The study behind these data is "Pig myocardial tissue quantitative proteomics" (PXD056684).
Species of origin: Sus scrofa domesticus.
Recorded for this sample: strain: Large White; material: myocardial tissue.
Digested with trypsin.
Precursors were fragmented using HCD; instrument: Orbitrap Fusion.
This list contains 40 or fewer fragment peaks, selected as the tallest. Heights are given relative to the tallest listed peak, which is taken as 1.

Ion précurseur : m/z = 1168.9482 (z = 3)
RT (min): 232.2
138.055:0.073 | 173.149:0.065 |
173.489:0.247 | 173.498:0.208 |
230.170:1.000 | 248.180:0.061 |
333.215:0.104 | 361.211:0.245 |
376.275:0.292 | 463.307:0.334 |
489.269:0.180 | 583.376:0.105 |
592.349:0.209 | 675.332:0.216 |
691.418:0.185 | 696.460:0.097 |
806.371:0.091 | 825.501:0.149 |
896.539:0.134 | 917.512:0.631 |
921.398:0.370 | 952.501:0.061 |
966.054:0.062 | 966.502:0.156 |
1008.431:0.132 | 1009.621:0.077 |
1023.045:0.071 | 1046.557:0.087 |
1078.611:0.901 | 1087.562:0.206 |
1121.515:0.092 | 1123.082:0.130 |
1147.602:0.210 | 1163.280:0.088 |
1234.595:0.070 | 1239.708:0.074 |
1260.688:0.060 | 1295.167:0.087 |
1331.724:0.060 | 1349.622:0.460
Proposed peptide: [+229.1629]-MQGEMDSLLDPQK[+229.1629]LEAITEPEVESK[+229.1629]
Estimated probability: 99%
Chemical formula: C143[13C]12H257N32[15N]3O51S2
Calculated monoisotopic mass: 3503.8348 Da
Precursor mass error: -3.4 ppm
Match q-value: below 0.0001
Measured neutral mass: 3503.823 Da
Order not fixed by the main ion series: G3-E4, P11-Q12, P20-E21
Peak identities:
230.170 cleaved tag
333.215 a1
361.211 b1
376.275 y1
463.307 y2
489.269 b2
583.376 int. PQK[+229.1629]
592.349 y3
675.332 b4
691.418 y4
696.460 int. PQK[+229.1629]L
806.371 b5
825.501 int. PQK[+229.1629]LE
896.539 int. PQK[+229.1629]LEA
917.512 y6
921.398 b6
966.054 y13 2+
966.502 b13 2+
1008.431 b7
1023.045 b14 2+
1046.557 y7
1078.611 y15 2+
1087.562 b15 2+
1121.515 b8
1123.082 b16 2+
1147.602 y8
1163.280 parent-NH3 3+
1234.595 b9
1260.688 y9
1331.724 y10
1349.622 b10